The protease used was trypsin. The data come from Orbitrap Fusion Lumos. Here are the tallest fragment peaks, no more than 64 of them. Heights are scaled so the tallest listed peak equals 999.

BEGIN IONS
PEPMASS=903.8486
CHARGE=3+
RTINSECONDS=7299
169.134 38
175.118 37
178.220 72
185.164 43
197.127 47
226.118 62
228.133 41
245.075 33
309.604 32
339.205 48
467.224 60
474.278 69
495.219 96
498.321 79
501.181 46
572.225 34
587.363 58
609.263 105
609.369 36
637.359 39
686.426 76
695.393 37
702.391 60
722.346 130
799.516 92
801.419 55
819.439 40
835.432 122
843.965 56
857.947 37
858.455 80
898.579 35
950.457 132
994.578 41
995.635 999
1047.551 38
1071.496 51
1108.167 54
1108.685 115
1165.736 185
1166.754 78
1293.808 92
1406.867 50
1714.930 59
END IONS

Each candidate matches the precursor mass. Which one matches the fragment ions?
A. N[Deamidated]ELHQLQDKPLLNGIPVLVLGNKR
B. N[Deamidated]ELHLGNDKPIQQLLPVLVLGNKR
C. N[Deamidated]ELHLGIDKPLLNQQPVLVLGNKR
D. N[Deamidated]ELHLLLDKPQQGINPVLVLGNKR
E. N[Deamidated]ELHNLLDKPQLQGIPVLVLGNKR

Result: E, N[Deamidated]ELHNLLDKPQLQGIPVLVLGNKR. How many b and y ions does each candidate match? 15 for A, 14 for B, 13 for C, 13 for D and 21 for E.

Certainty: 98%
Fragment assignments:
995.635	y9
1165.736	y11
950.457	b8
722.346	b6
835.432	b7
609.263	b5
495.219	b4
1293.808	y12
799.516	y7
498.321	y9 2+
686.426	y6
474.278	y4
226.118	internal-PQ
467.224	b8-NH3 2+
1714.930	b15
587.363	y5
801.419	b14 2+
1108.167	y20 2+
1406.867	y13
339.205	internal-PQL
197.127	internal-PV
228.133	internal-NL
169.134	internal-PV-CO
175.118	y1
857.947	b15 2+
898.579	y8
245.075	b2